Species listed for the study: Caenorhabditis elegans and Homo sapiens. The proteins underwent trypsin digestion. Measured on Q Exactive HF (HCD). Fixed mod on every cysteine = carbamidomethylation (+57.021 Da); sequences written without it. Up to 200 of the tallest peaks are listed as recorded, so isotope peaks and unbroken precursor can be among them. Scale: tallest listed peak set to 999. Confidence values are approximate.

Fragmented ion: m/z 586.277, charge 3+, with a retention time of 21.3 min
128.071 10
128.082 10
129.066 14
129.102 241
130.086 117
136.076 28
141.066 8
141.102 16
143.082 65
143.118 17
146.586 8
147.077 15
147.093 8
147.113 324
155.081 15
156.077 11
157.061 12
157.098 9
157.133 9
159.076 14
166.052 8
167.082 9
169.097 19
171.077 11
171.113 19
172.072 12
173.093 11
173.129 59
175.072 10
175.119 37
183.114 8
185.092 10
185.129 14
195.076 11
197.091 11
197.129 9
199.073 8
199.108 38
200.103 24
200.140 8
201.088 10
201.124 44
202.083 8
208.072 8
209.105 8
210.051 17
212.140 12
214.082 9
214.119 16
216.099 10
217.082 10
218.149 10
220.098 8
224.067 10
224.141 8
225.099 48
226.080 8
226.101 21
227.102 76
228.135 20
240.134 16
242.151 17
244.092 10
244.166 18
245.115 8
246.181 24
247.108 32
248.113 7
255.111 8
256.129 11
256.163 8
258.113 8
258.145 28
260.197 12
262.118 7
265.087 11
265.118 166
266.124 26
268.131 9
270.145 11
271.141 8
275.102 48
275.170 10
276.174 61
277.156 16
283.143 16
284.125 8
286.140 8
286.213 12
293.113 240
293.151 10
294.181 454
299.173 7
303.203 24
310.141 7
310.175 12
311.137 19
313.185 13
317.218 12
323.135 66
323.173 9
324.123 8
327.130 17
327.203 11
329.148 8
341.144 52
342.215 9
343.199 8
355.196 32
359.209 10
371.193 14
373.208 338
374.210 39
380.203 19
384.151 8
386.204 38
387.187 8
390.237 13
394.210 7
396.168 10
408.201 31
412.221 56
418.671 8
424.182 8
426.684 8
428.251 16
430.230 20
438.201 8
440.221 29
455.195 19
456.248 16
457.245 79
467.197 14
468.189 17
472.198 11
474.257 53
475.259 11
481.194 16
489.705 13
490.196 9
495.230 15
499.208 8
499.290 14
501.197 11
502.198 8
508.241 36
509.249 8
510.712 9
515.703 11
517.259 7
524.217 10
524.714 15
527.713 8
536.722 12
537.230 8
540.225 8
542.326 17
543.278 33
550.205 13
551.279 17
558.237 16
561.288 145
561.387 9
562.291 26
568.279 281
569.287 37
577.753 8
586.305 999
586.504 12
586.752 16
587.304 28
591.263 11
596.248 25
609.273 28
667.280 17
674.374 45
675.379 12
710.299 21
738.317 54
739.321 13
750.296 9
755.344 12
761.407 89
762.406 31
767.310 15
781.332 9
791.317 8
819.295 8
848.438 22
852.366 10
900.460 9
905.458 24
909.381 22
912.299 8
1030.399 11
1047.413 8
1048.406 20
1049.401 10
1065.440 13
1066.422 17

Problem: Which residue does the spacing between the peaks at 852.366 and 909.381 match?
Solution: Here the gap is 57.015, a match for glycine (G) with its residue mass of 57.021.

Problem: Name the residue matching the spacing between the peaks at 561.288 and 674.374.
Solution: They sit 113.086 apart, and that matches leucine or isoleucine (L/I) (residue mass 113.084).

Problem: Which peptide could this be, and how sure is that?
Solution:
1. AAGAHSNENGSSISTPEK (prob. 99%)

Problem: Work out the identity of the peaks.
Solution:
m/z 129.102: y1-H2O+
m/z 130.086: y1-NH3+
m/z 143.082: b2+
m/z 147.113: y1+
m/z 200.103: b3+
m/z 258.145: y2-H2O+
m/z 266.124: internal-GAH
m/z 268.131: internal-STP-H2O
m/z 271.141: b4+
m/z 286.140: internal-STP
m/z 355.196: y3-H2O+
m/z 373.208: y3+
m/z 374.210: y3+ isotope
m/z 380.203: a5+
m/z 408.201: b5+
m/z 426.684: b9++
m/z 455.195: b10++
m/z 456.248: y4-H2O+
m/z 474.257: y4+
m/z 475.259: y4+ isotope
m/z 489.705: b11-H2O++
m/z 490.196: b11-NH3++
m/z 495.230: b6+
m/z 543.278: y5-H2O+
m/z 561.288: y5+
m/z 562.291: y5+ isotope
m/z 591.263: b7-H2O+
m/z 609.273: b7+
m/z 674.374: y6+
m/z 675.379: y6+ isotope
m/z 738.317: b8+
m/z 739.321: b8+ isotope
m/z 761.407: y7+
m/z 762.406: y7+ isotope
m/z 848.438: y8+
m/z 852.366: b9+
m/z 905.458: y9+
m/z 909.381: b10+
m/z 1065.440: b12-H2O+
m/z 1066.422: b12-NH3+